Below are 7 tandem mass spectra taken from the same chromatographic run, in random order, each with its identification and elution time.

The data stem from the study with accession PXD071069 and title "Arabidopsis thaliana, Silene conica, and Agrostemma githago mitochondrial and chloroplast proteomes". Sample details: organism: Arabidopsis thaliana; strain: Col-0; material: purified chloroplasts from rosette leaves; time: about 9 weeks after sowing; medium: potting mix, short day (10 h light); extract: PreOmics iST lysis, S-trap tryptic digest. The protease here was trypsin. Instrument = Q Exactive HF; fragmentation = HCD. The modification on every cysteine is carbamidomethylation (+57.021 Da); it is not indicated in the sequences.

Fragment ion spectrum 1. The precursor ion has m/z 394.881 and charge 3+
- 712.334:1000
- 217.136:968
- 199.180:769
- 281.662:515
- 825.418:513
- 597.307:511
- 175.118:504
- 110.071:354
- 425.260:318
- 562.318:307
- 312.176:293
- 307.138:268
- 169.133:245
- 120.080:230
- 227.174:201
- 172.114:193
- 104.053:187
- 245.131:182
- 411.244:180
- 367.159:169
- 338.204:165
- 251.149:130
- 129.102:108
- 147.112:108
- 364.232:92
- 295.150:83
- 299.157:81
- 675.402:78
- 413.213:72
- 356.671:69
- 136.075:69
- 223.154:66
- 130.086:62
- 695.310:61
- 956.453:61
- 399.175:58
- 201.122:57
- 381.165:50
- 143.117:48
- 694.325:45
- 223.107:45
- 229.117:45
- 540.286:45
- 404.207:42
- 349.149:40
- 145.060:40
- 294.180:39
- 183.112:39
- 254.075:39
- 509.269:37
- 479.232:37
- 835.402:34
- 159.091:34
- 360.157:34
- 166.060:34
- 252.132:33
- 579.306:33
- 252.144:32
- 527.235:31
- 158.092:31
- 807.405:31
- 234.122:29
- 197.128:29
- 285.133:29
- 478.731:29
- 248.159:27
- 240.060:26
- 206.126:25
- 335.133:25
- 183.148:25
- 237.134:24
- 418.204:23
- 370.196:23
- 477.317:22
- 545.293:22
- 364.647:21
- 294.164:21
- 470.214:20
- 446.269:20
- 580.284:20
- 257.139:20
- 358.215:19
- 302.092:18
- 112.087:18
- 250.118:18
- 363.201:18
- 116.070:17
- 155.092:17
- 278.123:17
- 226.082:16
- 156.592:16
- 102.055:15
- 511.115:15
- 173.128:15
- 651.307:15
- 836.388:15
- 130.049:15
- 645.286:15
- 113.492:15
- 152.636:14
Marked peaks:
712.33  y(6)
217.14  int LM-CO
199.18  a(2)
825.42  y(7)
597.31  y(5)
175.12  y(1)
110.07  H immonium
312.18  y(2)
227.17  b(2)
104.05  M immonium
245.13  int LM
411.24  y(3)
295.15  y(2)-NH3
299.16  y(5)^2
413.21  y(7)^2
356.67  y(6)^2
695.31  y(6)-NH3
956.45  y(8)
201.12  int LD-CO
694.33  y(6)-H2O
229.12  int LD
540.29  y(4)
404.21  y(7)-H2O^2
360.16  int MLD
158.09  y(1)-NH3
807.41  y(7)-H2O
478.73  y(8)^2
206.13  y(3)^2
237.13  int VH
294.16  y(2)-H2O
580.28  y(5)-NH3
358.22  b(3)
112.09  R-NH3 immonium
156.59  y(2)^2
102.06  E immonium
Best hit: LLMLDGEVHR
Confidence: almost certain
RT: 68.3 min

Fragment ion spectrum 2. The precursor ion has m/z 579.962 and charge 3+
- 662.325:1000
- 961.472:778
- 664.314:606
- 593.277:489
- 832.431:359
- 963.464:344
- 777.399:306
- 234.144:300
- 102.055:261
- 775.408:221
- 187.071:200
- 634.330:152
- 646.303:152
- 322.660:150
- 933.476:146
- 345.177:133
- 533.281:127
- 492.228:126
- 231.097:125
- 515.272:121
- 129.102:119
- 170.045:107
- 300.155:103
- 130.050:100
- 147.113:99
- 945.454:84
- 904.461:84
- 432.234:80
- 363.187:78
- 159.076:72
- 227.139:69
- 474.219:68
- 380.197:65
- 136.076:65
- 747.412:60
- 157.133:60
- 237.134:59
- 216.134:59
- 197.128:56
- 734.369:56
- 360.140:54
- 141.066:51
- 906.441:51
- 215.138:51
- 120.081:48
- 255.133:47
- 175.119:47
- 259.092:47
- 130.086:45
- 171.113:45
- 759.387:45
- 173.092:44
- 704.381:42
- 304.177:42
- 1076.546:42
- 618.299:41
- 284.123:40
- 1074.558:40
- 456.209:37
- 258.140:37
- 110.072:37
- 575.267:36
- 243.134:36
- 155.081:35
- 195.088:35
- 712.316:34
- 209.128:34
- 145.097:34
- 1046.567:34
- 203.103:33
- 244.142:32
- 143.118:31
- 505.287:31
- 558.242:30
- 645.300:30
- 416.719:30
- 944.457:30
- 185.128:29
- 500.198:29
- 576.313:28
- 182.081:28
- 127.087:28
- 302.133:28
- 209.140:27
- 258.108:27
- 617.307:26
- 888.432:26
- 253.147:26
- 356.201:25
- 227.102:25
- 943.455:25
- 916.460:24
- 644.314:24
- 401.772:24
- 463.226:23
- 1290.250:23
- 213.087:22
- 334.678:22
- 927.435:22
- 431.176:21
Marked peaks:
662.33  b(5)
961.47  b(8)
664.31  y(6)
593.28  y(5)
832.43  b(7)
963.46  y(9)
777.40  y(7)
234.14  y(2)
102.06  E immonium
775.41  b(6)
187.07  int GE
634.33  a(5)
646.30  y(6)-H2O
322.66  b(5)-H2O^2
933.48  a(8)
345.18  y(3)-H2O
533.28  b(4)
492.23  y(4)
231.10  int TE
515.27  b(4)-H2O
129.10  y(1)-H2O
300.16  int EIG
147.11  y(1)
945.45  y(9)-H2O
432.23  b(3)
363.19  y(3)
159.08  int GE-CO
474.22  y(4)-H2O
380.20  y(7)-H2O^2
747.41  a(6)
157.13  int LA-CO
216.13  y(2)-H2O
360.14  int TEE
906.44  y(8)
215.14  int EI-CO
120.08  F immonium
259.09  int EE
130.09  y(1)-NH3
171.11  int IG
759.39  y(7)-H2O
173.09  y(3)-H2O^2
304.18  b(2)
1076.55  y(10)
284.12  int ATE-H2O
1074.56  b(9)
258.14  b(4)-H2O^2
575.27  y(5)-H2O
243.13  int EI
1046.57  a(9)
203.10  int TE-CO
143.12  int IG-CO
505.29  a(4)
645.30  b(5)-NH3
416.72  b(7)^2
185.13  int LA
302.13  int ATE
888.43  y(8)-H2O
943.46  b(8)-H2O
644.31  b(5)-H2O
213.09  int TE-H2O
431.18  int ATEE
Best hit: RFQTEIGELATEESK
Confidence: almost certain
RT: 75.7 min

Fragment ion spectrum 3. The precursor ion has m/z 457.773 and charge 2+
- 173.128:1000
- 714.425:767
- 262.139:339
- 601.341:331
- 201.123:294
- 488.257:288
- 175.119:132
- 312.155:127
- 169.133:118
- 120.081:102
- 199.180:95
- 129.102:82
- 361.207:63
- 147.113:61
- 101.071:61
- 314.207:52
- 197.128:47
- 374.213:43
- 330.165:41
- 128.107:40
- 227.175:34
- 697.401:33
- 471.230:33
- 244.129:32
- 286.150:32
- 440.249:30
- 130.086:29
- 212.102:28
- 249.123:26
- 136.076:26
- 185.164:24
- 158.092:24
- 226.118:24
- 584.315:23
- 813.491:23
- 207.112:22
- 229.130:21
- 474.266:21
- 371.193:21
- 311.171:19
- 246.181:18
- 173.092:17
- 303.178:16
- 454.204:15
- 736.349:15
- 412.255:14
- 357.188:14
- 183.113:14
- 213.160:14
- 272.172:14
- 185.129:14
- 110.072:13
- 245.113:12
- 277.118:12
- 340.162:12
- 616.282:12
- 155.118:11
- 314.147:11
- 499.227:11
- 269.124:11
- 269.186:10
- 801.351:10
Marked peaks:
173.13  a(2)
714.43  y(6)
601.34  y(5)
201.12  b(2)
488.26  y(4)
175.12  y(1)
199.18  int LL-CO
101.07  Q immonium
314.21  b(3)
374.21  y(3)
227.18  int LL
697.40  y(6)-NH3
471.23  y(4)-NH3
286.15  y(2)-NH3
185.16  int VL-CO
158.09  y(1)-NH3
584.32  y(5)-NH3
813.49  y(7)
303.18  y(2)
412.26  int LLNA
357.19  y(3)-NH3
183.11  b(2)-H2O
213.16  int VL
314.15  int NAQ
Best hit: TVLLNAQR
Confidence: almost certain
RT: 31.8 min

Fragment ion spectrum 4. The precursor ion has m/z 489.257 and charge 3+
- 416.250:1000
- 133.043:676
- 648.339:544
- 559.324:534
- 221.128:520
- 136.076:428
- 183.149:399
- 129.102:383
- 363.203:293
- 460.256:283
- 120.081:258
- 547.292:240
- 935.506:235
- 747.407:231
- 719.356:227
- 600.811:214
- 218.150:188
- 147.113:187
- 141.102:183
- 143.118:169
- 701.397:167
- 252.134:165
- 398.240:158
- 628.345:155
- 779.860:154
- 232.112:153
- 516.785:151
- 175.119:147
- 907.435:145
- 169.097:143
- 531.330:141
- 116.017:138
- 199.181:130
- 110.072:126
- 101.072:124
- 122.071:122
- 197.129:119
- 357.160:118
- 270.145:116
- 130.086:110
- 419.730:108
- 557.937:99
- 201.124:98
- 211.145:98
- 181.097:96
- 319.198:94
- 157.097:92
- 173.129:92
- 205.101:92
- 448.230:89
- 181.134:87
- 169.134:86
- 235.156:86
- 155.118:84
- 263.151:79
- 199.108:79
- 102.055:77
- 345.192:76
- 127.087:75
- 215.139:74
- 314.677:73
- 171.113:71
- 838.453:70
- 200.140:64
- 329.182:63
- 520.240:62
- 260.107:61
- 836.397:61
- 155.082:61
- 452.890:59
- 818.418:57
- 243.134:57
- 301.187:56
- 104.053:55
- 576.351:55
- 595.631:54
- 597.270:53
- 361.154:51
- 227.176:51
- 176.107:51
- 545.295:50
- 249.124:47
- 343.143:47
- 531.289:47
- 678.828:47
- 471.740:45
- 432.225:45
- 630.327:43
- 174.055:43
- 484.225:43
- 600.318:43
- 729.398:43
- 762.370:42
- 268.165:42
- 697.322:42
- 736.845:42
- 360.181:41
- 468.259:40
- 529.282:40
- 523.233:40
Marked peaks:
416.25  y(4)
133.04  C(cam) immonium
648.34  y(6)
559.32  b(5)
136.08  Y immonium
129.10  y(1)-H2O
363.20  b(3)
460.26  b(4)
547.29  y(5)
747.41  y(7)
719.36  b(6)
218.15  y(2)
147.11  y(1)
252.13  int PTA-H2O
398.24  y(4)-H2O
907.44  y(8)
531.33  a(5)
357.16  int PVC
270.15  int PTA
130.09  y(1)-NH3
201.12  y(2)-NH3
319.20  y(3)
345.19  b(3)-H2O
200.14  y(2)-H2O
818.42  b(7)
301.19  y(3)-H2O
104.05  M immonium
361.15  int CVT
343.14  int CVT-H2O
630.33  y(6)-H2O
729.40  y(7)-H2O
268.17  int APV
360.18  b(6)^2
529.28  y(5)-H2O
Best hit: KYAPVCVTMPTAK
Confidence: almost certain
RT: 63.8 min

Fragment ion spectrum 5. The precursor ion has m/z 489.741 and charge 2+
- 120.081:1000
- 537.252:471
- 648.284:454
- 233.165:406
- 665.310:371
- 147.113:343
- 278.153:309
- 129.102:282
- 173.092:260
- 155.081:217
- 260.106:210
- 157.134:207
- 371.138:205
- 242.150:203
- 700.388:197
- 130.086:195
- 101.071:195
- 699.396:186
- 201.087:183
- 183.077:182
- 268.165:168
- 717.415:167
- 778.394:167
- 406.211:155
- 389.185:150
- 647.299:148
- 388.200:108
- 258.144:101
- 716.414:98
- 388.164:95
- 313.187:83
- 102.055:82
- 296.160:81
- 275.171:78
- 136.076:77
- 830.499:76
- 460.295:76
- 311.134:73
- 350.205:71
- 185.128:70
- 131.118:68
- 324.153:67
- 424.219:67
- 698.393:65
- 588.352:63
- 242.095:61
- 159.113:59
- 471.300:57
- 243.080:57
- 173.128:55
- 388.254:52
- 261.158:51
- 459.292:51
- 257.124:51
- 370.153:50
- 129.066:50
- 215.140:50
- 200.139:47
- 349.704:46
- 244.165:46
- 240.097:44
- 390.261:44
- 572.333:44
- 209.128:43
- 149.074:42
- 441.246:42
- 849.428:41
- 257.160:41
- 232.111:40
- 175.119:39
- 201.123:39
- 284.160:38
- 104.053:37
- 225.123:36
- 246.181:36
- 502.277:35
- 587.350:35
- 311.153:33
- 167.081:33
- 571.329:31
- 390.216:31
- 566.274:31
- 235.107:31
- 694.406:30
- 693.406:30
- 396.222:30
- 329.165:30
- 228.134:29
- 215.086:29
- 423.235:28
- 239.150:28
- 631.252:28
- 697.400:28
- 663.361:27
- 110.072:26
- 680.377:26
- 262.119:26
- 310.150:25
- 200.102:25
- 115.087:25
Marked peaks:
537.25  y(4)
648.28  y(5)-NH3
665.31  y(5)
147.11  y(1)
278.15  y(2)
129.10  y(1)-H2O
173.09  a(2)
130.09  y(1)-NH3
101.07  Q immonium
201.09  b(2)
183.08  b(2)-H2O
778.39  y(6)
406.21  y(3)
389.19  y(3)-NH3
388.20  y(3)-H2O
388.16  int QMQ
313.19  int AIQ
102.06  a(1)
296.16  b(3)-H2O
424.22  b(4)-H2O
849.43  y(7)
104.05  M immonium
Best hit: EAIQMQMK
Confidence: almost certain
RT: 35.8 min

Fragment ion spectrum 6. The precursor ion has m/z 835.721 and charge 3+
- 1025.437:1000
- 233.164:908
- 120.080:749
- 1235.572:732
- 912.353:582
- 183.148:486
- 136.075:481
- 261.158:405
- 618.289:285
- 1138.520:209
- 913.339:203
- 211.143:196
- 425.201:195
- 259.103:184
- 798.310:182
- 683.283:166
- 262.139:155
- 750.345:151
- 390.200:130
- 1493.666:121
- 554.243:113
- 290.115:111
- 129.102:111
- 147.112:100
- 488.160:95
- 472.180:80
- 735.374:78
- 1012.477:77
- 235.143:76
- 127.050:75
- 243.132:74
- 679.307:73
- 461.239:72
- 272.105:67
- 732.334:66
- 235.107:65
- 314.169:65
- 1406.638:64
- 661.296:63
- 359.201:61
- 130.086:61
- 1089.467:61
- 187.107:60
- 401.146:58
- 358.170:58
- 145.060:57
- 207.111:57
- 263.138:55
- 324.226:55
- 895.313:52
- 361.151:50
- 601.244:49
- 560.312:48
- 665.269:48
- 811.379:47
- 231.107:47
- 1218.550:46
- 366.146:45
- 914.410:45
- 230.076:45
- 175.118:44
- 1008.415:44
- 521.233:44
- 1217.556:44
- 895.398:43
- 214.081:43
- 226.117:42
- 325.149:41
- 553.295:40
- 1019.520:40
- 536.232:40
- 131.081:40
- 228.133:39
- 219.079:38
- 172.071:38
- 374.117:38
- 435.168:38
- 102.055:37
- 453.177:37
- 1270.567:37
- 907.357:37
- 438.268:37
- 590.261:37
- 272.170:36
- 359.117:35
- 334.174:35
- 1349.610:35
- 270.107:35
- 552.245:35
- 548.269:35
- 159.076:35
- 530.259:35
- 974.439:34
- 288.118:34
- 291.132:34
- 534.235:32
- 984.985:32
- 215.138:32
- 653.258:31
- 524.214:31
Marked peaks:
1025.44  y(8)
233.16  a(2)
120.08  F immonium
1235.57  y(10)
912.35  y(7)
183.15  int PI-CO
136.08  Y immonium
261.16  b(2)
618.29  y(10)^2
1138.52  y(9)
211.14  int PI
425.20  y(3)
259.10  int SGN
798.31  y(6)
683.28  y(5)
262.14  y(2)
750.35  b(7)
390.20  b(3)
1493.67  y(13)
554.24  y(4)
290.12  int ASM
129.10  y(1)-H2O
147.11  y(1)
488.16  int NDEE
1012.48  b(9)
235.14  int YV-CO
127.05  int SG-H2O
243.13  int LE
679.31  b(6)
461.24  b(4)
272.11  int ASM-H2O
732.33  b(7)-H2O
235.11  int AY
314.17  int LEA
1406.64  y(12)
661.30  b(6)-H2O
130.09  y(1)-NH3
187.11  int VS
358.17  int VSGN
145.06  int SG
207.11  int AY-CO
263.14  int YV
324.23  int PIL
361.15  int ASMA
665.27  y(5)-H2O
1218.55  y(10)-NH3
366.15  int MAY
230.08  int ND
1008.42  y(8)-NH3
1217.56  y(10)-H2O
895.40  b(8)-H2O
553.30  int PILND
536.23  y(4)-H2O
131.08  int AS-CO
228.13  int LN
219.08  int SM
172.07  int GN
374.12  int DEE
102.06  E immonium
453.18  int SMAY
1270.57  b(12)
438.27  int NPIL
359.12  int NDE
334.17  int AYV
1349.61  y(11)
270.11  int EAS-H2O
548.27  b(5)
159.08  int AS
530.26  b(5)-H2O
288.12  int EAS
215.14  int LE-CO
Best hit: FLEASMAYVSGNPILNDEEYDK
Confidence: almost certain
RT: 116.5 min

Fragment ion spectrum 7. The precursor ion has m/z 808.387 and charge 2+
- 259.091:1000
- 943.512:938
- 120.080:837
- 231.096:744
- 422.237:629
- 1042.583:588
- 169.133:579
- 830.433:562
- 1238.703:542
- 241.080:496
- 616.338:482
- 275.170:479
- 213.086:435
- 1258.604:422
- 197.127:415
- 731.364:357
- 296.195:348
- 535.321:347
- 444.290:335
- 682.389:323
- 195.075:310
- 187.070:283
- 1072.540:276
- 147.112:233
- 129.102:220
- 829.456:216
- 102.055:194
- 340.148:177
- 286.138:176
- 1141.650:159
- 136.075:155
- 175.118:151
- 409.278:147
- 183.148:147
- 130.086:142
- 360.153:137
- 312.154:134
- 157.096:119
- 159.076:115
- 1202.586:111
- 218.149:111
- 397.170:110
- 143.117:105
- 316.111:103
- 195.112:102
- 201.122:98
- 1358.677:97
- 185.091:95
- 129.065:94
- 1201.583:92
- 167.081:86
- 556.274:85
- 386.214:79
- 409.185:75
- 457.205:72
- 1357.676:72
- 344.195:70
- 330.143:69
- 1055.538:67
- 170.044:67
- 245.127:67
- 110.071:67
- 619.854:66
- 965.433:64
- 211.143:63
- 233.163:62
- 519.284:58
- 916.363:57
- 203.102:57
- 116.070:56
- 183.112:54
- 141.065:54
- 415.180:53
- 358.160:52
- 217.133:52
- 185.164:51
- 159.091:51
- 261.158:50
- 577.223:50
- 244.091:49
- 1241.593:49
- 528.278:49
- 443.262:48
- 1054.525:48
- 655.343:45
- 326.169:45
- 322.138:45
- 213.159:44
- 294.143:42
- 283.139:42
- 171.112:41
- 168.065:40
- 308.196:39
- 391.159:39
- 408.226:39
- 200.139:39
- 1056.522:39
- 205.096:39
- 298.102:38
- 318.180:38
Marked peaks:
259.09  b(2)
120.08  F immonium
231.10  a(2)
422.24  y(4)
241.08  b(2)-H2O
275.17  y(3)
1258.60  y(11)
535.32  y(5)
682.39  y(6)
187.07  int GE
1072.54  y(9)
147.11  y(1)
129.10  y(1)-H2O
829.46  y(7)
102.06  a(1)
340.15  b(3)-H2O
286.14  int EVG
130.09  y(1)-NH3
157.10  int VG
159.08  int GE-CO
1202.59  y(10)+i
218.15  y(2)
397.17  b(4)-H2O
316.11  int GEE
201.12  y(2)-NH3
1358.68  y(12)+i
129.07  int GA
1201.58  y(10)
409.19  int NFF
1357.68  y(12)
233.16  int FL-CO
916.36  b(8)-H2O
415.18  b(4)
358.16  b(3)
261.16  int FL
244.09  int EN
1054.53  y(9)-H2O
391.16  int ENF
408.23  int FFL
200.14  y(2)-H2O
205.10  int FG
298.10  int GEE-H2O
318.18  int LFG
Best hit: EEVGEENFFLFGAK
Confidence: almost certain
RT: 117.7 min